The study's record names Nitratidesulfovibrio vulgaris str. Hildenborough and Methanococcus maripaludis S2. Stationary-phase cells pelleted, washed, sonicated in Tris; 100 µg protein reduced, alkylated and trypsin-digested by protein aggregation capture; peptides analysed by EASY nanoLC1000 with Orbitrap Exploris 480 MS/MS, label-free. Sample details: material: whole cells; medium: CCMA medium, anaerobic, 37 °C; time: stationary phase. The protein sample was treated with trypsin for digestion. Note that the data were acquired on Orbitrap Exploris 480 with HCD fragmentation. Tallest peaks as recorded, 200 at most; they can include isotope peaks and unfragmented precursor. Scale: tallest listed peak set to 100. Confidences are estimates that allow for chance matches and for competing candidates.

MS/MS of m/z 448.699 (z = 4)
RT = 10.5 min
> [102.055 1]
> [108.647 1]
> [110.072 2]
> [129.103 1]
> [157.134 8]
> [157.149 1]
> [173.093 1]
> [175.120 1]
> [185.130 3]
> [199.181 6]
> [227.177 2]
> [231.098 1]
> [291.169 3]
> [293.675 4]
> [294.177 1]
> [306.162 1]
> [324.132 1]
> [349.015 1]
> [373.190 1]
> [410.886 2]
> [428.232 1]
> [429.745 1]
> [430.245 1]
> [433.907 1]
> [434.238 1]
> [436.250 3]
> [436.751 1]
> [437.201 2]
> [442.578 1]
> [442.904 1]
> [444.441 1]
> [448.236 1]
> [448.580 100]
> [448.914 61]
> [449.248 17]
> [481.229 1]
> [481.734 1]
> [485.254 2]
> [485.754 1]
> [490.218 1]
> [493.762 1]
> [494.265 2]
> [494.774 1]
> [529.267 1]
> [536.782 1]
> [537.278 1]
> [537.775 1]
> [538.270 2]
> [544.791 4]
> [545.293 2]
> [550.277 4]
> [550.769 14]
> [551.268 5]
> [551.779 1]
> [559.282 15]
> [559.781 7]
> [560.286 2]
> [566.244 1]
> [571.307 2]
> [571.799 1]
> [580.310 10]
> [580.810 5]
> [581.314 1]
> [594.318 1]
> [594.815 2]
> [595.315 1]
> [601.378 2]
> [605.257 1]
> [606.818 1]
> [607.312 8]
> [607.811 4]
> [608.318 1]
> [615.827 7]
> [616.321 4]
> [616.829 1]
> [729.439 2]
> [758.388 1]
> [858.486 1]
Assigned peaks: y1 (175.120), y2 (306.162), y3 (437.201), y4 (566.244), y11(3+) (490.218), b3 (324.132), b10-NH3(2+) (605.257), parent-NH3(4+) (444.441), imm(E) (102.055), imm(H) (110.072)
Candidate: HADDREKMNEEMMR
ID confidence: probable, 90%
Chemical formula: C69H114N24O26S3
Calculated mass: 1790.7498 Da
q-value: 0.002
Precursor neutral mass: 1790.767 Da
Order not shown by the fragments: H1-D3, D4-E10